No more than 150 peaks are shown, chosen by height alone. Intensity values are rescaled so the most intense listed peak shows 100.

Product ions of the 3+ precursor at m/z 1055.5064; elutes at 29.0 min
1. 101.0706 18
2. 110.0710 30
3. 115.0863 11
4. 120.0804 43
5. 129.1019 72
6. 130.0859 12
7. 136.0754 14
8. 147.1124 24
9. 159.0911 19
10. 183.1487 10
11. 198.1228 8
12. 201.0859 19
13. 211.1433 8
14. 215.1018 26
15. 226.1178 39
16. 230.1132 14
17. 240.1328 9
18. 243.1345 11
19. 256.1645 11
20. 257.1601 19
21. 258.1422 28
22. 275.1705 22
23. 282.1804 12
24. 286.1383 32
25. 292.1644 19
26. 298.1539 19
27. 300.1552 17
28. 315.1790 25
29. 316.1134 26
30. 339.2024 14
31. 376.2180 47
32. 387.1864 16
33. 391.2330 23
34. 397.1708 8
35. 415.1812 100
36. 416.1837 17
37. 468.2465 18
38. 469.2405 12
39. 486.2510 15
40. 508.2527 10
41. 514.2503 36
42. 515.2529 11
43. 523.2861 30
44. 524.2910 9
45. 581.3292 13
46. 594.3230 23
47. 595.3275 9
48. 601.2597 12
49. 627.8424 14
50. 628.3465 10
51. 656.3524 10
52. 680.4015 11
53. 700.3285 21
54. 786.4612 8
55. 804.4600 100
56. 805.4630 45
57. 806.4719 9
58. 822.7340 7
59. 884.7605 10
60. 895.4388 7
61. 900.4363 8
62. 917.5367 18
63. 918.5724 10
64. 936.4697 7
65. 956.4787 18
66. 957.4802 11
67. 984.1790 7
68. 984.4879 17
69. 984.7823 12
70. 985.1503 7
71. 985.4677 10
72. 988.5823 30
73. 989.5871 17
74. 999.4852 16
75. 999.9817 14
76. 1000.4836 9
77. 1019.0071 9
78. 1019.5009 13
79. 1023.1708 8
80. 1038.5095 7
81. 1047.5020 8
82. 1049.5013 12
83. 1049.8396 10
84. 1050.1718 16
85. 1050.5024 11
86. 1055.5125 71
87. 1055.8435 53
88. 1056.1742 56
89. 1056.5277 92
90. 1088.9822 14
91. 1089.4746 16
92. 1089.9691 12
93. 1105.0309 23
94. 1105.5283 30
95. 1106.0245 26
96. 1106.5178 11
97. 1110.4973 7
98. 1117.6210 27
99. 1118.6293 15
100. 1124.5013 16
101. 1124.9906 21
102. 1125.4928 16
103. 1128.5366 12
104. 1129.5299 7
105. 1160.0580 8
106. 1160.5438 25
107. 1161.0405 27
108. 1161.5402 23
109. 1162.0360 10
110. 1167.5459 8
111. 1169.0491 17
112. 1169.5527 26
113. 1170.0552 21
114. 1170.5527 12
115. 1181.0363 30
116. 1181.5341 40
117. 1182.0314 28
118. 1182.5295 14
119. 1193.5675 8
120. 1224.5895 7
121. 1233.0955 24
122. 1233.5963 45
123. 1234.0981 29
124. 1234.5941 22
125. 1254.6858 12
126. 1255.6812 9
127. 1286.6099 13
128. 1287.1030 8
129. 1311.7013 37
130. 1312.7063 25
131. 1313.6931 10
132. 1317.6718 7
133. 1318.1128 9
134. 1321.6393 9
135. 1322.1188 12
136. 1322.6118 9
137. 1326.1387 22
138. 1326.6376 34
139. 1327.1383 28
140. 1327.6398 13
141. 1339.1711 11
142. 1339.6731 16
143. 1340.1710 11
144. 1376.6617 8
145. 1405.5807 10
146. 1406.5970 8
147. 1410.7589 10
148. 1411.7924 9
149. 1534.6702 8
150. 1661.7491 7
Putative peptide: VDAEVWKQGDTFSC[Carbamidomethyl]MVGHEALPLAFTQK [99%]
Modifications: carbamidomethylation on C14
Elemental formula: C141H214N36O43S2
Calculated mass: 3163.5107 Da
Backbone bonds with an ion: 21 of 27
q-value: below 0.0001
Precursor neutral mass: 3163.497 Da
Residues whose order the peaks leave open: V1-D2, G9-D10, T11-F12, S13-M15, P22-L23
Annotation:
804.4600 y7
415.1812 b4
129.1019 y1-H2O
1055.5125 parent^3
1056.1742 parent^3 13C2
1055.8435 parent^3 13C
376.2180 y3
1233.5963 y22^2 13C
805.4630 y7 13C
120.0804 imm F
1181.5341 b21^2 13C
1311.7013 y12
514.2503 b5
1326.6376 y23^2 13C
286.1383 b3
110.0710 imm H
1105.5283 y20^2 13C
1181.0363 b21^2
523.2861 y4
988.5823 y9
1234.0981 y22^2 13C2
1327.1383 y23^2 13C2
258.1422 a3
1182.0314 b21^2 13C2
1161.0405 y21-NH3^2 13C
1117.6210 y10
1169.5527 y21^2 13C
1106.0245 y20^2 13C2
316.1134 int(DAE)
215.1018 b2
1312.7063 y12 13C
315.1790 int(WK)
1160.5438 y21-NH3^2
147.1124 y1
1233.0955 y22^2
1105.0309 y20^2
1161.5402 y21-NH3^2 13C2
594.3230 y5
275.1705 y2
1234.5941 y22^2 13C3
1326.1387 y23^2
1170.0552 y21^2 13C2
700.3285 b6
257.1601 y2-H2O
201.0859 int(AE)
159.0911 imm W
101.0706 imm Q
917.5367 y8
956.4787 b8
300.1552 int(AEV)
416.1837 b4 13C
1169.0491 y21^2
989.5871 y9 13C
1089.4746 b19^2 13C
387.1864 a4
1050.1718 parent-H2O^3 13C2
1124.5013 b20^2
486.2510 a5
1118.6293 y10 13C
230.1132 int(TQ)
627.8424 y11^2
1182.5295 b21^2 13C3
1088.9822 b19^2
1327.6398 y23^2 13C3
1019.5009 y18^2 13C
282.1804 int(ALP)
1049.5013 parent-H2O^3
1254.6858 y11
130.0859 y1-NH3
1170.5527 y21^2 13C3
1128.5366 b10
1089.9691 b19^2 13C2
957.4802 b8 13C
1106.5178 y20^2 13C3
1050.5024 parent-H2O^3 13C3
515.2529 b5 13C
1162.0360 y21-NH3^2 13C3
183.1487 int(LP-CO)
1049.8396 parent-H2O^3 13C
656.3524 y12^2
1410.7589 y13
628.3465 y11^2 13C
1019.0071 y18^2
524.2910 y4 13C
1255.6812 y11 13C
595.3275 y5 13C
806.4719 y7 13C2
397.1708 b4-H2O
1160.0580 y21-H2O^2
1376.6617 b12
211.1433 int(LP)
1224.5895 y22-NH3^2

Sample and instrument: Digestion of the proteins employed trypsin. The experiment used Orbitrap Exploris 480 as its mass spectrometer.